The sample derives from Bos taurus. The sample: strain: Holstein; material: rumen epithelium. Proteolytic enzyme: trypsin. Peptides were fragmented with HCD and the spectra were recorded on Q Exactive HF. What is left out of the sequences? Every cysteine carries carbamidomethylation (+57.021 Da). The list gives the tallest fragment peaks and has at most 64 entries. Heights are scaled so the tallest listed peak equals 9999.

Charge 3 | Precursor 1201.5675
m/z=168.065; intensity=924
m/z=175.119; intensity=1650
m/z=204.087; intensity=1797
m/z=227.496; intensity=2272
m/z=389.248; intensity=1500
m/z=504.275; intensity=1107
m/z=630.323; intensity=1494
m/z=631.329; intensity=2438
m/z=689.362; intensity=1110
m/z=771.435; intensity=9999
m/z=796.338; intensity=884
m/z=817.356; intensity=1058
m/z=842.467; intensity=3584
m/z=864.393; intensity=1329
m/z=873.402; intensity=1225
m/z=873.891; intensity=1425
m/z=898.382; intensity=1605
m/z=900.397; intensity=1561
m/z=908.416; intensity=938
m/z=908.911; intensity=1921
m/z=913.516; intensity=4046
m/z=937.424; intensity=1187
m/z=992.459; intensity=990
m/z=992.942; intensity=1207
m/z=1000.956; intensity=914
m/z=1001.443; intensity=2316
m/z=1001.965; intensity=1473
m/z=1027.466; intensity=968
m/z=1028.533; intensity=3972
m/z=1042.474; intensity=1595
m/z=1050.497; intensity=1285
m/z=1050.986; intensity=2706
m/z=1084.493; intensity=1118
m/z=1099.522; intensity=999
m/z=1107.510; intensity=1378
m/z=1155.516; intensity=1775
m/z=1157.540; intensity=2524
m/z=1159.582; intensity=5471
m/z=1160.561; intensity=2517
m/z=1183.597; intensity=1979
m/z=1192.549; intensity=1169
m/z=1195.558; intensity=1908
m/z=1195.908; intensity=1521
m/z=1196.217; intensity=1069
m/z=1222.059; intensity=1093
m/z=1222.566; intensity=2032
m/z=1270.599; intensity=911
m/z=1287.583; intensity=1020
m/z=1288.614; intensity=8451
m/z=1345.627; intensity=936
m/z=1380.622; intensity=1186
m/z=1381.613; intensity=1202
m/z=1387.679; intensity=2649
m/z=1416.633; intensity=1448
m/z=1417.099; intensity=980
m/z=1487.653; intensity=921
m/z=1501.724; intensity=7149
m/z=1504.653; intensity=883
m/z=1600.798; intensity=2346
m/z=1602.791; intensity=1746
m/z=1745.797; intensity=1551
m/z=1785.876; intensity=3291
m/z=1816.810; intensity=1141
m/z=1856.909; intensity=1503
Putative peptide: KNHEEEMKEFSNQLAGQVNVEM(+15.99)DAAPGVDLTR
Confidence: 90%
Mods: oxidation on M22; Molecular formula: C150H240N44O55S2; Calculated monoisotopic mass: 3601.6777 Da; Precursor error: +0.8 ppm; Explained intensity: 17%; Backbone bonds with an ion: 9 of 31; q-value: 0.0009; Order not fixed by the main ion series: K1-M7, K8-E9, F10-A15, G16-Q17, V20-V28, L30-T31
Interpreted peaks:
y1+: 175.119
y3+: 389.248
y4+: 504.275
y15+: 1602.791
b7+: 898.382
b9+: 1155.516
b15++: 908.416
b17++: 1000.956
b18++: 1050.497
b19++: 1107.510
b14-NH3++: 864.393
b17-NH3++: 992.459
precursor-H2O+++: 1195.558
precursor-NH3+++: 1195.908
b15++ 13C: 908.911